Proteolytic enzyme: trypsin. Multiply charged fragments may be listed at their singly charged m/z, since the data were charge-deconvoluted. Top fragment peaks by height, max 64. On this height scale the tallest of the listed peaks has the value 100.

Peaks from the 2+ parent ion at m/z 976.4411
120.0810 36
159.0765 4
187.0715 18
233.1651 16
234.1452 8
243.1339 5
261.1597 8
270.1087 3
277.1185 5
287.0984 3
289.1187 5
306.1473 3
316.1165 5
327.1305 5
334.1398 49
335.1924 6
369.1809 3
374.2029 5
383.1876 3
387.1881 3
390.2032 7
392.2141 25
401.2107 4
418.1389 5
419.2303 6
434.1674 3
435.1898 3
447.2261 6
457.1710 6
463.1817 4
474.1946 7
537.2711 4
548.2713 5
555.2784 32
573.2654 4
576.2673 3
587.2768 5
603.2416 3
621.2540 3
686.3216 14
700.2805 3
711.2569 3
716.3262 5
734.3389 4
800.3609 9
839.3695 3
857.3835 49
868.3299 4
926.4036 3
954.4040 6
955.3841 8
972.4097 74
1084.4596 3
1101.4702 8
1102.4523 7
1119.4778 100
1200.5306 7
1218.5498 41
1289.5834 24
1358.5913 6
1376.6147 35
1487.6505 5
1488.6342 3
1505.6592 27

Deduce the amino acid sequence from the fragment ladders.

Since the precursor at m/z 976.4411 has charge 2+, its neutral mass is 1950.868 Da.

y series read C-terminus first; origin at water plus a proton (19.018):
y2 234.1452: +215.1274 = possibly K + S
y3 335.1924: +101.0472 = T
y4 392.2141: +57.0217 = G
y5 555.2784: +163.0643 = Y
y6 686.3216: +131.0432 = M
y7 800.3609: +114.0393 = N
y8 857.3835: +57.0226 = G
y9 972.4097: +115.0262 = perhaps D
y10 1119.4778: +147.0681 = F
y11 1218.5498: +99.0720 = V
y12 1289.5834: +71.0336 = A
y13 1376.6147: +87.0313 = S
y14 1505.6592: +129.0445 = E
From the end of the y ladder to the whole peptide (MH+): 446.22 = a gap (residues unknown)

b series, N-terminal end first, starting from the mass of a proton (1.007):
b 187.0715: +186.0642 = possibly W, or A + D, or E + G
b 334.1398: +147.0683 = F
b 447.2261: +113.0863 = L/I
b 576.2673: +129.0412 = E
b 734.3389: +158.0716 = possibly A + S, or G + T

Reading, N- to C-terminus: (186.0642 Da)FLESAVF(115.0262 Da)GNMYGT(215.1274 Da) (unresolved stretches are given as masses). Any L could be I.

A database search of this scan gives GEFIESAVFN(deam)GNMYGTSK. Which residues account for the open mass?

The gap of 186.0642 is GE, calculated 186.064.
The gap of 115.0262 is N(deam), calculated 115.027.
The gap of 215.1274 is SK, calculated 215.127.
Peptide mass: 1950.867 Da (calculated).

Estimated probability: 99%
Fragment annotation:
* 234.1452 = y(2)
* 335.1924 = y(3)
* 392.2141 = y(4)
* 555.2784 = y(5)
* 686.3216 = y(6)
* 800.3609 = y(7)
* 857.3835 = y(8)
* 972.4097 = y(9)
* 1119.4778 = y(10)
* 1218.5498 = y(11)
* 1289.5834 = y(12)
* 1376.6147 = y(13)
* 1505.6592 = y(14)
* 187.0715 = b(2)
* 334.1398 = b(3)
* 447.2261 = b(4)
* 576.2673 = b(5)
* 734.3389 = b(7)
* 374.2029 = y(4)-18
* 537.2711 = y(5)-18
* 839.3695 = y(8)-18
* 954.4040 = y(9)-18
* 955.3841 = y(9)-17
* 1101.4702 = y(10)-18
* 1102.4523 = y(10)-17
* 1200.5306 = y(11)-18
* 1487.6505 = y(14)-18
* 1488.6342 = y(14)-17
* 716.3262 = b(7)-18
* 159.0765 = a(2)
* 306.1473 = a(3)
* 419.2303 = a(4)
* 548.2713 = a(5)
* 233.1651 = internal FI-28
* 243.1339 = internal IE
* 261.1597 = internal FI
* 277.1185 = internal EF
* 287.0984 = internal N(deam)GN
* 387.1881 = internal ESAV
* 390.2032 = internal EFI
* 418.1389 = internal N(deam)GNM
* 434.1674 = internal FN(deam)GN
* 120.0810 = imm F